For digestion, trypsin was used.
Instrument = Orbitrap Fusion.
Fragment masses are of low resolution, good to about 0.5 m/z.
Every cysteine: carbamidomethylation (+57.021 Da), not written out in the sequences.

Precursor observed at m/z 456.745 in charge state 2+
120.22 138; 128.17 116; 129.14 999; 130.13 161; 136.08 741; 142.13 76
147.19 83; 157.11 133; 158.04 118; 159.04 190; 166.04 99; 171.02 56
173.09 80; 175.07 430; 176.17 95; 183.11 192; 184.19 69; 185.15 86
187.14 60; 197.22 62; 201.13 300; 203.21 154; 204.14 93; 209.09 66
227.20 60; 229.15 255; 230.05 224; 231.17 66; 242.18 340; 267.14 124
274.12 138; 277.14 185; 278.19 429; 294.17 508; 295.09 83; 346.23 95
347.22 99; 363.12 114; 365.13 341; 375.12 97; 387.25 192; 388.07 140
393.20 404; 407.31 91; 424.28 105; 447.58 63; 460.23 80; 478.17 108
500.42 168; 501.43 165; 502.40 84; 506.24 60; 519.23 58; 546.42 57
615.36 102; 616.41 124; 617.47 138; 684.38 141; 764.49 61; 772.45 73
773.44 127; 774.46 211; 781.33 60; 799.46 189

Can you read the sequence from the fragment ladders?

The precursor sits at m/z 456.745 with charge 2+, so the neutral mass is 911.475 Da.

Take water plus a proton (19.018) as the start and read the y series from the C-terminus:
y1 166.04: +147.02 = F
y2 294.17: +128.13 = K/Q
y3 407.31: +113.14 = L/I
y ion 684.38: +277.07 = a gap, perhaps N + Y
y ion 799.46: +115.08 = D
MH+ - last y ion: 113.02 = L/I

b series, read from the N-terminus, starting from a proton (1.007):
b2 229.15: +228.14 = a gap, perhaps D + L/I, or E + V, or M + P, or N + N
b ion 506.24: +277.09 = a gap, perhaps N + Y
The whole peptide (MH+ - H2O) lies 388.23 above the last b ion, matching a gap, not read here

Sequence with mass gaps: LD(277.09 Da)L(K/Q)F. Leu and Ile weigh the same, so both are written L.

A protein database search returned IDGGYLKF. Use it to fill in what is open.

277.09: GGY, 277.106 by calculation
Its calculated mass is 911.475 Da, and the precursor gives 911.475.

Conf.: 0.95
Fragment annotation:
ion	m/z
y1+	166.04
y2+	294.17
y3+	407.31
y6+	684.38
y7+	799.46
b2+	229.15
b5+	506.24
y7-H2O+	781.33
a2+	201.13
immonium F	120.22
immonium Y	136.08